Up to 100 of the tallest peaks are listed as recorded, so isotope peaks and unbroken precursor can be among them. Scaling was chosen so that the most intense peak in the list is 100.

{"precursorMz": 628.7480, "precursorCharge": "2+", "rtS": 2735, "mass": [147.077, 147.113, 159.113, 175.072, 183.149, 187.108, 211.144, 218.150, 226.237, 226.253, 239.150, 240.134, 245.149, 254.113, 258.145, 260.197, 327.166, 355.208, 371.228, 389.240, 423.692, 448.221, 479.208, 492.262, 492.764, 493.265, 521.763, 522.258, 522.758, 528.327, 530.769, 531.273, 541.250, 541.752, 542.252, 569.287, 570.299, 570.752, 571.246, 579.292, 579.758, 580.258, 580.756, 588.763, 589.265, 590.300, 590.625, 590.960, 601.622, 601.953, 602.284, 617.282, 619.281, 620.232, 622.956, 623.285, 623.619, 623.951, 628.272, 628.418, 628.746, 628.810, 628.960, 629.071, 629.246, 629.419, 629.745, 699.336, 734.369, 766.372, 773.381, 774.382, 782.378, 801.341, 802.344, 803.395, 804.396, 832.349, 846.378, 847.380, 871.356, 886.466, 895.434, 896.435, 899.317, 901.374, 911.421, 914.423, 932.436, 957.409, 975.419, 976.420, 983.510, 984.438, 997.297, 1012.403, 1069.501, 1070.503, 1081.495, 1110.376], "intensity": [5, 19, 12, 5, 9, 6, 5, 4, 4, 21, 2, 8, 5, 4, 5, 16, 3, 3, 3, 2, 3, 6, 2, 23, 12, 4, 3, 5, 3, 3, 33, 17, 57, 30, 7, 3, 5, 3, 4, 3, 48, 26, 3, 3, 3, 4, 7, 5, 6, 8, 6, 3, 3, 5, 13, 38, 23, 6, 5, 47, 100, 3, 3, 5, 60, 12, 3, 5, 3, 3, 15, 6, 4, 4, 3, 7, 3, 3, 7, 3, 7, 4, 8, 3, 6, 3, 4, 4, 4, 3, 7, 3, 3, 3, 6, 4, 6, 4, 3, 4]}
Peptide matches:
  KES[Phospho]S[Phospho]EFELK - almost certain, 99%
Molecular formula: C48H79N11O24P2; Monoisotopic mass: 1255.4775 Da; Error: +3.2 ppm; Intensity explained: 28%; Order taken from the database: K1-E2, S4-F6
Identified fragments:
147.113: y1+
260.197: y2+
389.240: y3+
832.349: y6+
258.145: b2+
997.297: b7+
1110.376: b8+
371.228: y3-H2O+
734.369: y6-H3PO4+
901.374: y7-H3PO4+
240.134: b2-H2O+
327.166: b3-H3PO4+
899.317: b7-H3PO4+
1012.403: b8-H3PO4+
579.758: parent-H3PO4++
620.232: parent-NH3++
628.746: parent++
580.258: parent-H3PO4++ isotope
580.756: parent-H3PO4++ 2nd isotope

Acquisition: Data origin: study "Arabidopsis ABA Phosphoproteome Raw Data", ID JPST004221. Sampled organism(s): Arabidopsis thaliana. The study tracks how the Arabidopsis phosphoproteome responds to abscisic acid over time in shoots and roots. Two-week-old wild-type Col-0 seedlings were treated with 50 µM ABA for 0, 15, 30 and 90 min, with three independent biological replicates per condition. Conditions of this sample: strain: Col-0; genotype: wild type; material: shoot; treatment: abscisic acid (ABA); dose: 50 µM; time: 90 min; extract: phosphopeptide enrichment (HAMMOC). Protein digestion was performed with trypsin. Acquisition: HCD on Q Exactive.